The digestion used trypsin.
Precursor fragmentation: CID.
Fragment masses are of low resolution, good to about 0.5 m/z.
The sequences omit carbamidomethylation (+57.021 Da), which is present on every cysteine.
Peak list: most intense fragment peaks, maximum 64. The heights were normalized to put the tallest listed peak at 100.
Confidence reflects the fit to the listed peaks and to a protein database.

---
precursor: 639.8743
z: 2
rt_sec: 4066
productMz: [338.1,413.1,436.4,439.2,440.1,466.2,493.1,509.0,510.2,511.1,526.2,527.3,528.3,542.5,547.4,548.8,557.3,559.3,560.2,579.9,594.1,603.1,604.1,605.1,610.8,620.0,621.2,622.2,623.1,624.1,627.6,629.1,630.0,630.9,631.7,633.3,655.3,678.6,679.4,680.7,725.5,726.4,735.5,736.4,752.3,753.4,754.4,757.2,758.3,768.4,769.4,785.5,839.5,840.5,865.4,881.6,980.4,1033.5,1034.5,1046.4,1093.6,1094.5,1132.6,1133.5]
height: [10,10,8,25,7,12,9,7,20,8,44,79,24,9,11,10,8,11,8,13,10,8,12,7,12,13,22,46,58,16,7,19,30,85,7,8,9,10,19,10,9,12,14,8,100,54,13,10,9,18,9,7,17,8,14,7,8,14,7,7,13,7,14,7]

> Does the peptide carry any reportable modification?
The answer is yes: cyclisation to pyroglutamate on the N-terminus.

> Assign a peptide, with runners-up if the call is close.
[Gln->pyro-Glu]-QASQQLLPLAVK [0.98]

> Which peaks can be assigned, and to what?
- b5-NH3+, 509.0
- b5+, 526.2
- y5+, 527.3
- y5+ M+1, 528.3
- y10++, 548.8
- b6-H2O+, 621.2
- p-H2O++, 630.9
- b7+, 752.3
- y8+, 881.6
- b10+, 1033.5
- b10+ M+1, 1034.5
- b11+, 1132.6
- b11+ M+1, 1133.5

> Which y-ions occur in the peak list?
y5, y8 and y10.

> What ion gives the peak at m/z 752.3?
Ion b7+ is the peak at m/z 752.3: the first 7 residues (QASQQLL), charge 1+.

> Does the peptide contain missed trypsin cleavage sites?
No, none.